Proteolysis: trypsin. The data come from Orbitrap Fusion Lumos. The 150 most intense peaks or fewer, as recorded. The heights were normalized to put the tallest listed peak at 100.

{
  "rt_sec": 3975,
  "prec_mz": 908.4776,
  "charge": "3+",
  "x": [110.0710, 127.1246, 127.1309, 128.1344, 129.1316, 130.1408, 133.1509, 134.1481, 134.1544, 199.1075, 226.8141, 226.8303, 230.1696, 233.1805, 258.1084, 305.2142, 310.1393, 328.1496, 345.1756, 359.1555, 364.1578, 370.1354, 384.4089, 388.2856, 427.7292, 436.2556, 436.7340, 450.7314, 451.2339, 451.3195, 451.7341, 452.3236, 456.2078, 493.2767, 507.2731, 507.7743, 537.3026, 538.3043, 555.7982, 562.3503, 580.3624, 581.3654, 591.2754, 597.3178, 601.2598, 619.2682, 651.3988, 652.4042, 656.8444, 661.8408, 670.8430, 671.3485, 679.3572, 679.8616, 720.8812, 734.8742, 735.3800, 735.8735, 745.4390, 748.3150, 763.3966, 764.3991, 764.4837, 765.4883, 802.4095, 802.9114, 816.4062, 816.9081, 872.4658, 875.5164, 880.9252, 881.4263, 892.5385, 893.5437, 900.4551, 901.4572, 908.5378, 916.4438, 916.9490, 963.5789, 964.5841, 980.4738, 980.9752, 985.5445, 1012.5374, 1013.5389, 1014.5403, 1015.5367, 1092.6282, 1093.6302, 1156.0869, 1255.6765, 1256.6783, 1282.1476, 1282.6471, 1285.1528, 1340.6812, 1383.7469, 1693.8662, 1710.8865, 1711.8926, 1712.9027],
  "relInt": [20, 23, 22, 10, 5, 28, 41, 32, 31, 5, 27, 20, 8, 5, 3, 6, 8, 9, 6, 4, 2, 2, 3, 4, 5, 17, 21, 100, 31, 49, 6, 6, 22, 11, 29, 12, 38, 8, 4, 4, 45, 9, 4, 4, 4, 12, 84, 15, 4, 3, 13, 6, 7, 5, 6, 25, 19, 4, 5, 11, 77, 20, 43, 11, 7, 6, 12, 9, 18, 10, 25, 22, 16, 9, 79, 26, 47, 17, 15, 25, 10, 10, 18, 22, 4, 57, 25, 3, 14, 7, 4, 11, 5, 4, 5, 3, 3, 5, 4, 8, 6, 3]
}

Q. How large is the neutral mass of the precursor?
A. Neutral mass = 3 × (m/z − 1.00728) = 2722.411 Da.

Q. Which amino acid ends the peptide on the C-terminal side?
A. The residue is lysine (K).

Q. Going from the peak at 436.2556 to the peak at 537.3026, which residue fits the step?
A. Delta = 101.0470; match: threonine (T) (residue mass 101.0477).

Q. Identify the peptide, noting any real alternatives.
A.
1) (tmtpro)-MTPEHLPTEQYEAQLAEK(tmtpro), 0.99

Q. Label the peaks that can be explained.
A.
- imm H, 110.0710
- tag reporter, 127.1246
- tag reporter, 127.1309
- tag reporter, 128.1344
- tag reporter, 129.1316
- tag reporter, 130.1408
- tag reporter, 133.1509
- tag reporter, 134.1481
- tag reporter, 134.1544
- int TP, 199.1075
- int EQ, 258.1084
- tag ion, 305.2142
- int TPE-H2O, 310.1393
- int TPE, 328.1496
- int TEQ, 359.1555
- b1+, 436.2556
- b5++, 450.7314
- b5++ 13C, 451.2339
- y1+, 451.3195
- b5++ 13C2, 451.7341
- y1+ 13C, 452.3236
- int PTEQ, 456.2078
- b6++, 507.2731
- b6++ 13C, 507.7743
- b2+, 537.3026
- b2+ 13C, 538.3043
- b7++, 555.7982
- y2-H2O+, 562.3503
- y2+, 580.3624
- y2+ 13C, 581.3654
- b8-H2O++, 597.3178
- int PTEQY, 619.2682
- y3+, 651.3988
- y3+ 13C, 652.4042
- b9-H2O++, 661.8408
- b9++, 670.8430
- b9++ 13C, 671.3485
- b10++, 734.8742
- b10++ 13C, 735.3800
- int PTEQYE, 748.3150
- b4+, 763.3966
- b4+ 13C, 764.3991
- y4+, 764.4837
- y4+ 13C, 765.4883
- b11++, 816.4062
- b11++ 13C, 816.9081
- a5+, 872.4658
- y5-NH3+, 875.5164
- b12++, 880.9252
- b12++ 13C, 881.4263
- y5+, 892.5385
- y5+ 13C, 893.5437
- b5+, 900.4551
- b5+ 13C, 901.4572
- b13++, 916.4438
- b13++ 13C, 916.9490
- y6+, 963.5789
- y6+ 13C, 964.5841
- b14++, 980.4738
- b14++ 13C, 980.9752
- a6+, 985.5445
- b6+, 1013.5389
- b6+ 13C, 1014.5403
- b6+ 13C2, 1015.5367
- y7+, 1092.6282
- y7+ 13C, 1093.6302
- y8+, 1255.6765
- y8+ 13C, 1256.6783
- b9+, 1340.6812
- y9+, 1383.7469
- y12-NH3+, 1693.8662
- y12+, 1710.8865
- y12+ 13C, 1711.8926
- y12+ 13C2, 1712.9027

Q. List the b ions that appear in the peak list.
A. b1, b2, b4, b5, b6, b7, b9, b10, b11, b12, b13 and b14.

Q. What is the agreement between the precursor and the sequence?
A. m/z (calc) = 908.4784; error = -0.9 ppm.